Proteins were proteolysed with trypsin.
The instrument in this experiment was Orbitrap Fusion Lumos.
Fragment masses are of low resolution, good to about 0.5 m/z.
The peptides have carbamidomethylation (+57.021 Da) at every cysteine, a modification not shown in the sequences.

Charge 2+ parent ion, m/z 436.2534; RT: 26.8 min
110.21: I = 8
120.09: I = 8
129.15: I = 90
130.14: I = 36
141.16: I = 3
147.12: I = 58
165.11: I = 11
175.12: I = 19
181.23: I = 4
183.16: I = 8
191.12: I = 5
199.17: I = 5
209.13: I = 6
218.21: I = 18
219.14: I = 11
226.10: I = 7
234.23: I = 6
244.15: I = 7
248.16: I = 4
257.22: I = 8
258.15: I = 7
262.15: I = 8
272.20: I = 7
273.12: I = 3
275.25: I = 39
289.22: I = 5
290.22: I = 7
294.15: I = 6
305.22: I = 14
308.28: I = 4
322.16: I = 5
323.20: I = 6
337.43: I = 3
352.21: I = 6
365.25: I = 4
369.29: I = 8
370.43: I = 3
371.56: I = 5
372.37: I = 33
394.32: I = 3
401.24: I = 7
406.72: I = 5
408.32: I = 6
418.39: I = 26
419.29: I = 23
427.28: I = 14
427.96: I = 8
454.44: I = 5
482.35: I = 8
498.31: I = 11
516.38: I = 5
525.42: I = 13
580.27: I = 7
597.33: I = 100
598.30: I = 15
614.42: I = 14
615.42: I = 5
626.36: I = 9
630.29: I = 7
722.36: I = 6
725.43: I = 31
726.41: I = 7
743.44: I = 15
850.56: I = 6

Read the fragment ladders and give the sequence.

The precursor m/z of 436.2534 at charge 2+ translates to a neutral mass of 870.492 Da.

Starting from a proton (1.007), the b series reads from the N-terminus:
b? 183.16: +182.15 = an open gap
b? 369.29: +186.13 = perhaps W, or A + D, or E + G, or S + V (order unknown)
b? 482.35: +113.06 = L/I
b? 597.33: +114.98 = D
b? 725.43: +128.10 = K/Q
MH+ less water exceeds the last b ion by 128.06, corresponding to K/Q

The steps fix [182.15][186.13]LD(K/Q)(K/Q), where a mass stands for residues that they leave open. Each L may be isoleucine.

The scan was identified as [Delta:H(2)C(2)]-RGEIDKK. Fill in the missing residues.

The gap of 182.15 is [Delta:H(2)C(2)]-R, calculated 182.117.
The gap of 186.13 is GE, calculated 186.064.
The peptide's calculated mass is 870.492 Da.

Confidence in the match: fairly high, 85%
Marked peaks:
y1-H2O 129.15
y1 147.12
b1 183.16
y2-H2O 257.22
y2 275.25
b3-NH3 352.21
b3 369.29
p-H2O^2 427.28
b4 482.35
b5-NH3 580.27
b5 597.33
b5+i 598.30
y5-H2O 614.42
b6 725.43
b6+i 726.41